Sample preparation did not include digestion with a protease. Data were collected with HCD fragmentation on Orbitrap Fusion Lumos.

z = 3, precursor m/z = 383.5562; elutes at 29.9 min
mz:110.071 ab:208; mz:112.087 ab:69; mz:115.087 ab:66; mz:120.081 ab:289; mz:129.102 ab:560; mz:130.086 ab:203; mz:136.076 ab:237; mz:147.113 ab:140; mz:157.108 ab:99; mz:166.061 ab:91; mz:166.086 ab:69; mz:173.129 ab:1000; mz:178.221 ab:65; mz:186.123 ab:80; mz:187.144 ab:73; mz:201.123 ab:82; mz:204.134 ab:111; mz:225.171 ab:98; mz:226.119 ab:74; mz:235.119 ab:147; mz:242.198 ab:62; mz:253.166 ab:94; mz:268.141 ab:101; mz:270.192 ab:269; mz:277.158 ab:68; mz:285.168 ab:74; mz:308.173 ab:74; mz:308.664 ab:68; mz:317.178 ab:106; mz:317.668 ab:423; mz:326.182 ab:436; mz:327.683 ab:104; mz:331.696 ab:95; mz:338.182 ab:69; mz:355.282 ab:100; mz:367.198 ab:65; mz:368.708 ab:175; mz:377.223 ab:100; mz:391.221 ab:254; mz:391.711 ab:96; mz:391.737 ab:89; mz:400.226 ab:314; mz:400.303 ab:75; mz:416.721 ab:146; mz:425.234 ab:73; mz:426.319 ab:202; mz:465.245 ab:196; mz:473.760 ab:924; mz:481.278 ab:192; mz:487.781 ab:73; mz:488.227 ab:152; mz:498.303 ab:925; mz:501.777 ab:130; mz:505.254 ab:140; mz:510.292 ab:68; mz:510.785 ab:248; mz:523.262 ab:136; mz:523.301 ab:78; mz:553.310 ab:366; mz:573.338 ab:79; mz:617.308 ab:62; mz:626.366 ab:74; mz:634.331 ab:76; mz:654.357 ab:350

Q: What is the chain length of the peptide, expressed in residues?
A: It has 9 residues.

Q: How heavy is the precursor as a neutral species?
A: Neutral mass = 3 × (m/z − 1.00728) = 1147.647 Da.

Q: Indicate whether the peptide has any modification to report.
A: No, none to report.

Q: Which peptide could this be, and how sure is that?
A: RLLDQRYGK
Estimated probability: 0.99
Not ruled out: none in contention

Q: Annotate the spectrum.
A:
112.087 imm(R-NH3)
129.102 y(1)-H2O
130.086 y(1)-NH3
136.076 imm(Y)
147.113 y(1)
186.123 y(2)-H2O
204.134 y(2)
242.198 a(2)
253.166 b(2)-NH3
270.192 b(2)
317.668 y(5)-NH3²⁺
326.182 y(5)²⁺
355.282 a(3)
367.198 y(3)
391.737 b(6)²⁺
481.278 b(4)-NH3
498.303 b(4)
501.777 b(8)²⁺
505.254 int. QRYG
523.301 y(4)
626.366 b(5)
634.331 y(5)-NH3